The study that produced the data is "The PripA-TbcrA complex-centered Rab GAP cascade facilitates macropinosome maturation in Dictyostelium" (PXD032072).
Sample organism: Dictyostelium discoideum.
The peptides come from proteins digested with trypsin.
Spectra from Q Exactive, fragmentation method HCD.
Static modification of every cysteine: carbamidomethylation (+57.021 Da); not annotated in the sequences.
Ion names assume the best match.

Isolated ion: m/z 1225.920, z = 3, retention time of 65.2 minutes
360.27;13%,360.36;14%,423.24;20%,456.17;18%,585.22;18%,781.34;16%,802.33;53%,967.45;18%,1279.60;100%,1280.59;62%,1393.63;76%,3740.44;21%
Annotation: y3 at 423.24, y6 at 781.34, y8 at 967.45, y11 at 1279.60, y12 at 1393.63, b7 at 802.33, b4-H2O at 456.17, b5-H2O at 585.22
Putative IDs:
1) (+42.01)-SEQSEQAEQAESPIHTVYLINPTNSVENDTFR, 0.60
2) anything else, 0.40